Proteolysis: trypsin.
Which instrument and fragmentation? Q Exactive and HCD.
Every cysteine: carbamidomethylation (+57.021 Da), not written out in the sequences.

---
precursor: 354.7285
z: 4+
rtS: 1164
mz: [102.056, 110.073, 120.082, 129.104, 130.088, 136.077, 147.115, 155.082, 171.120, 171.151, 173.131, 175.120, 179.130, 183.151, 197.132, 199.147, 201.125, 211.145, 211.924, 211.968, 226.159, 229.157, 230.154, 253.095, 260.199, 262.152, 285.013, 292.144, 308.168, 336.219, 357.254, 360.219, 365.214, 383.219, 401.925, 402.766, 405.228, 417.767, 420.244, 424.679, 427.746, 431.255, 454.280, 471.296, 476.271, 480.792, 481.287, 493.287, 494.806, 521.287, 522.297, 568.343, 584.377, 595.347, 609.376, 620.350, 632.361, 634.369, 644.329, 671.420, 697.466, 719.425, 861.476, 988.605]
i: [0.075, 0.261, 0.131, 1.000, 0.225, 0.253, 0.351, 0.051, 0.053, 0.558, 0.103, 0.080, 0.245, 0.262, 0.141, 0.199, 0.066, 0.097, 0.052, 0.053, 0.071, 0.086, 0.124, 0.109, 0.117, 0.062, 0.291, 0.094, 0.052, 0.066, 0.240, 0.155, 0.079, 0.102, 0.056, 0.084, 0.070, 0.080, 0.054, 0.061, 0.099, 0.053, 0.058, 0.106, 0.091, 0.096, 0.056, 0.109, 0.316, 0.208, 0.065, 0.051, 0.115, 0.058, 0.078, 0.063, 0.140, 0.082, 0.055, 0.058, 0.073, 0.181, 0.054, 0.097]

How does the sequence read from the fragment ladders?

The 4+ precursor ion, m/z 354.7285, has neutral mass 1414.885 Da.

Beginning at water plus a proton (19.018), read the y ions from the C-terminus:
y1 147.115: +128.097 = K
y2 260.199: +113.084 = L/I
y3 357.254: +97.055 = P
y4 471.296: +114.042 = N
y5 584.377: +113.081 = L/I
y6 697.466: +113.089 = L/I
y? 988.605: +291.139 = a gap that could be K + Y, or Q + Y
Intact peptide (MH+) less the final y ion: 427.29 = a gap that this step does not resolve

The b series goes from the N-terminus, and its starting value is a proton (1.007):
b2 199.147: +198.140 = possibly V + V
b? 719.425: +520.278 = a gap that this step does not resolve

From b 199.147, y 988.605 and the neutral mass: 229.15 = a gap that could be K + T

Sequence with mass gaps: [gap 198.140][gap 229.15][gap 291.139]LLNPLK. Leu and Ile weigh the same, so both are written L.

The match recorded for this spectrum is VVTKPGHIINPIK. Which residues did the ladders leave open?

VV accounts for the 198.140 gap (calc. 198.137).
TK accounts for the 229.15 gap (calc. 229.143).
PGH accounts for the 291.139 gap (calc. 291.133).
Peptide mass: 1414.866 Da (calculated).

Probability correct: 99%
Matched peaks:
y1-H2O: 129.10
a2: 171.15
y1: 147.12
y9(2+): 494.81
immonium H: 110.07
y3(2+): 179.13
y3: 357.25
y1-NH3: 130.09
b2: 199.15
b7: 719.43
b7(2+): 360.22
int. PGHIIN: 632.36
y2: 260.20
y5: 584.38
y4: 471.30
y9: 988.61
int. PGH: 292.14
y7(2+): 417.77
y11(2+): 609.38
y6: 697.47
int. PGHI: 405.23